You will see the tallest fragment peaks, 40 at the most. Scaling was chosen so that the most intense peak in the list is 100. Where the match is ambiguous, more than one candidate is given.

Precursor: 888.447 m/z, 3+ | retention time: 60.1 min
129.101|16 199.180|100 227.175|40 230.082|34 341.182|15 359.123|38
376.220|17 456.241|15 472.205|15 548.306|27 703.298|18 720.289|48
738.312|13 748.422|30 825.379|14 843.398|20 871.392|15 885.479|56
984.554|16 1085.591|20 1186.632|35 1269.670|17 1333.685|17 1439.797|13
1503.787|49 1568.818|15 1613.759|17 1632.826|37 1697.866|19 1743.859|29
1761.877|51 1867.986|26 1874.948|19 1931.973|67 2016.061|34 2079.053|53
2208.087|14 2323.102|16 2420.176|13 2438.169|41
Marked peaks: 376.220 -> y3 +TQK | 548.306 -> y5 +TA | 748.422 -> y7 +SI | 885.479 -> y8 +H | 984.554 -> y9 +V | 1085.591 -> y10 +T | 1186.632 -> y11 +T | 1333.685 -> y12 +M(ox) | 1503.787 -> y14 +GL | 1632.826 -> y15 +E | 1761.877 -> y16 +E | 1874.948 -> y17 +I | 1931.973 -> y18 +G | 2079.053 -> y19 +F | 2208.087 -> y20 +E | 2323.102 -> y21 +D | 227.175 -> b2 +II | 456.241 -> b4 +ND | 129.101 -> y1-H2O | 1568.818 -> y15-CH4SO | 1697.866 -> y16-CH4SO | 1743.859 -> y16-H2O | 1867.986 -> y18-CH4SO | 2420.176 -> y22-NH3 | 199.180 -> a2 | 472.205 -> INDE internal
Putative peptide: IINDEFGIEEGLM(ox)TTVHSITATQK 0.99
Theoretical neutral mass: 2662.3160 Da
Explained intensity: 71%
Backbone bonds with an ion: 17 of 23
Neutral mass: 2662.319 Da
Residues whose order the peaks leave open: G11-L12, S18-I19, T20-A21, T22-K24

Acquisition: The peptides result from digestion with trypsin.